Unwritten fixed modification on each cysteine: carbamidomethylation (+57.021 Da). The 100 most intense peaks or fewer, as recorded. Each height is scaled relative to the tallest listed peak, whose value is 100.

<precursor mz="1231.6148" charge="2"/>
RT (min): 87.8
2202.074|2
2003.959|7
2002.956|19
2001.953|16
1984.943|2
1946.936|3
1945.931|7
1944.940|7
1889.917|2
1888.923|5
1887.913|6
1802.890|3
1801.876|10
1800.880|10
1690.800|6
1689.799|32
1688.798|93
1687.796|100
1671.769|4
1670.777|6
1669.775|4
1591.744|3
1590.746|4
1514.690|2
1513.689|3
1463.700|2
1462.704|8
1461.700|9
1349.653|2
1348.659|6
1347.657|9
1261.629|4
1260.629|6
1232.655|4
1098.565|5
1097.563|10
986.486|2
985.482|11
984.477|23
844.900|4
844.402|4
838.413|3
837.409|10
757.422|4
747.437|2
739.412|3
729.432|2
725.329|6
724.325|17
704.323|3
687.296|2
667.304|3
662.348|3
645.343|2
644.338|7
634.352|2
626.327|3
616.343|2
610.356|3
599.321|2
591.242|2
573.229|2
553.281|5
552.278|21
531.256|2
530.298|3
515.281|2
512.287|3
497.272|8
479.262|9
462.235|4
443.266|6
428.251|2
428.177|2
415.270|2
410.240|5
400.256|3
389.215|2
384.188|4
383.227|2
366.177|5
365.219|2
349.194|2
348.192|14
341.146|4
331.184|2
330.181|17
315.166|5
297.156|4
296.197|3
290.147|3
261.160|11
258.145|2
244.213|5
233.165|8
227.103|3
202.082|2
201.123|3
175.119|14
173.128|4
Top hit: LFSIGGSLPENSYIFLGDYVDR
Est. probability: 99%
Close rivals: none in contention
Chemical formula: C114H168N26O35 | Calculated monoisotopic mass: 2461.2165 Da | Matched intensity: 87% | Bonds covered: 20 of 21 | Measured neutral mass: 2461.215 Da
Labelled peaks: 173.128 (int SI-CO), 175.119 (y1), 201.123 (int SI), 202.082 (int NS), 227.103 (int PE), 233.165 (a2), 258.145 (int SIG), 261.160 (b2), 290.147 (y2), 315.166 (int SIGG), 330.181 (b3-H2O), 331.184 (b3-H2O iso1), 341.146 (int PEN), 348.192 (b3), 349.194 (b3 iso1), 389.215 (y3), 428.177 (int PENS), 443.266 (b4-H2O), 552.278 (y4), 553.281 (y4 iso1), 591.242 (int PENSY), 634.352 (a7), 644.338 (b7-H2O), 645.343 (b7-H2O iso1), 662.348 (b7), 667.304 (y5), 704.323 (int PENSYI), 724.325 (y6), 725.329 (y6 iso1), 757.422 (b8-H2O), 837.409 (y7), 838.413 (y7 iso1), 844.402 (y14++), 844.900 (y14++ iso1), 984.477 (y8), 985.482 (y8 iso1), 986.486 (y8 iso2), 1097.563 (y9), 1098.565 (y9 iso1), 1260.629 (y10), 1261.629 (y10 iso1), 1347.657 (y11), 1348.659 (y11 iso1), 1349.653 (y11 iso2), 1461.700 (y12), 1462.704 (y12 iso1), 1463.700 (y12 iso2), 1590.746 (y13), 1591.744 (y13 iso1), 1669.775 (y14-H2O), 1670.777 (y14-NH3), 1671.769 (y14-NH3 iso1), 1687.796 (y14), 1688.798 (y14 iso1), 1689.799 (y14 iso2), 1690.800 (y14 iso3), 1800.880 (y15), 1801.876 (y15 iso1), 1802.890 (y15 iso2), 1887.913 (y16), 1888.923 (y16 iso1), 1889.917 (y16 iso2), 1944.940 (y17), 1945.931 (y17 iso1), 1946.936 (y17 iso2), 1984.943 (y18-NH3), 2001.953 (y18), 2002.956 (y18 iso1), 2003.959 (y18 iso2), 2202.074 (y20)

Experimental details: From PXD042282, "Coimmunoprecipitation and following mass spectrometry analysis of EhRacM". Sampled organism(s): Entamoeba histolytica HM-1:IMSS. Recorded for this sample: strain: HM-1:IMSS; material: trophozoites; genotype: empty vector (pEhEx-HA mock); treatment: DSP crosslinking; medium: BIS medium; extract: anti-HA co-immunoprecipitation eluate. The protein sample was treated with trypsin for digestion. Measurements were performed with Orbitrap Fusion Lumos as the instrument.